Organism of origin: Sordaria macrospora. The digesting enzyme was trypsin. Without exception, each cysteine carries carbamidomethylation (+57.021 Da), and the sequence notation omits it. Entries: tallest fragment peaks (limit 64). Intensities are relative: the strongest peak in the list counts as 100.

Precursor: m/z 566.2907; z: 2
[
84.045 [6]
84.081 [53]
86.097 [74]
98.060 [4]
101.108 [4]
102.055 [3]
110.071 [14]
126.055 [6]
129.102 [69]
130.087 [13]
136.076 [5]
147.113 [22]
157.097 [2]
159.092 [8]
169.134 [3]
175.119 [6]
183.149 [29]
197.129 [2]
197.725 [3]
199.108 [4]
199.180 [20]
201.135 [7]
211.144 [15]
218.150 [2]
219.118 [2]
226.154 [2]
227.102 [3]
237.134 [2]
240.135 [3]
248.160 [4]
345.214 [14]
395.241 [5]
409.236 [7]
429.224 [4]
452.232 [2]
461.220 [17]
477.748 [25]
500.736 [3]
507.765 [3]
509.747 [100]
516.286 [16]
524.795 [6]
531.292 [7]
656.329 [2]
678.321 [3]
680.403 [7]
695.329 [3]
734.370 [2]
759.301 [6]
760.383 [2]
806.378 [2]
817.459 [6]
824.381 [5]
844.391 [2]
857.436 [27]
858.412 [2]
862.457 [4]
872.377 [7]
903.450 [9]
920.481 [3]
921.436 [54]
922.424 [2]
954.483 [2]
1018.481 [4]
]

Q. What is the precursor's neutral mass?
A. 1130.567 Da = 2 × (m/z − 1.00728).

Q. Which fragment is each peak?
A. 147.113 [y1 +K]; 695.329 [y6]; 824.381 [y7 +E]; 921.436 [y8 +P]; 461.220 [y8 2+]; 1018.481 [y9 +P]; 509.747 [y9 2+]; 211.144 [b2 +IP]; 872.377 [b8]; 129.102 [y1-H2O]; 130.087 [y1-NH3]; 760.383 [y7-CH4SO]; 806.378 [y7-H2O]; 857.436 [y8-CH4SO]; 429.224 [y8-CH4SO 2+]; 954.483 [y9-CH4SO]; 477.748 [y9-CH4SO 2+]; 500.736 [y9-H2O 2+]; 183.149 [a2]; 844.391 [a8]; 199.108 [internal-PE-CO]; 227.102 [internal-PE]; 84.045 [E-H2O immonium]; 84.081 [K-NH3 immonium]; 86.097 [L/I immonium]; 101.108 [K immonium]; 102.055 [E immonium]

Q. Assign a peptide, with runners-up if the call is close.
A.
  IPPEM(+15.99)NSSIK (99%)

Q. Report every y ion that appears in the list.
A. y1, y6, y7, y8 and y9.